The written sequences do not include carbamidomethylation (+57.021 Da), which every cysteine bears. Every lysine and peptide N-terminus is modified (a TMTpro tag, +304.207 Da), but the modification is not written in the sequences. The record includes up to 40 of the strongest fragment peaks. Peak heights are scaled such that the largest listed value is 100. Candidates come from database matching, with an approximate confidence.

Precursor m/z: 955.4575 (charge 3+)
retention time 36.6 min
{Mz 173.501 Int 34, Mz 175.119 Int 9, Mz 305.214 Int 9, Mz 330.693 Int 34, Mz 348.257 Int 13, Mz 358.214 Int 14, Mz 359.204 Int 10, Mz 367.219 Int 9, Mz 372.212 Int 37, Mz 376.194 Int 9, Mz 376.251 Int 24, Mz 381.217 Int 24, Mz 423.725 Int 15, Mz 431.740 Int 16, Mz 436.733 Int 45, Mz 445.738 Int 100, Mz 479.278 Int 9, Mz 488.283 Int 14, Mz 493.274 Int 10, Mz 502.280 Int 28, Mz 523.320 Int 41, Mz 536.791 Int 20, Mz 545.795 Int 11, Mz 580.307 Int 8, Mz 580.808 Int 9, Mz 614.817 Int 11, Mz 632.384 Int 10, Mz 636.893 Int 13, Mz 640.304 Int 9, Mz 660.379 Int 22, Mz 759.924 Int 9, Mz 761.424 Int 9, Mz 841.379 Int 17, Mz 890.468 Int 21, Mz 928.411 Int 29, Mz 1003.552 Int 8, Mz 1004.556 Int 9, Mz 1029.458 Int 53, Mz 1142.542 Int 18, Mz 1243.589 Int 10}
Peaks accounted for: 175.12 [y1] | 305.21 [cleaved tag] | 330.69 [b3++] | 348.26 [a1] | 372.21 [b4-H2O++] | 376.19 [y3] | 376.25 [b1] | 381.22 [b4++] | 436.73 [b5-H2O++] | 445.74 [b5++] | 493.27 [b6-H2O++] | 502.28 [b6++] | 523.32 [b2] | 536.79 [b7-H2O++] | 545.80 [b7++] | 580.31 [b8-H2O++] | 580.81 [b8-H2O++ 13C] | 632.38 [a3] | 640.30 [y5] | 660.38 [b3] | 761.42 [b4] | 841.38 [y7] | 890.47 [b5] | 928.41 [y8] | 1003.55 [b6] | 1004.56 [b6 13C] | 1029.46 [y9] | 1142.54 [y10] | 1243.59 [y11]
Candidates, best first:
1. AFHTEISSSENNTLTSSNTYNSR	firm, 99%
Mods: only the fixed ones
Calculated monoisotopic mass: 2863.3545 Da
Matched intensity: 81%
Backbone bonds with an ion: 15 of 22
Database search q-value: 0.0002
From protein: Immunoglobulin superfamily member 11 (Igsf11, Q5U2P2)
Position in protein: 298-320

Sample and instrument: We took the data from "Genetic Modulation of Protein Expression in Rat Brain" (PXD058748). Sample source (organism): Rattus norvegicus. Experimental condition: material: whole brain. Digestion protease: trypsin. Instrument = Orbitrap Fusion; fragmentation = HCD.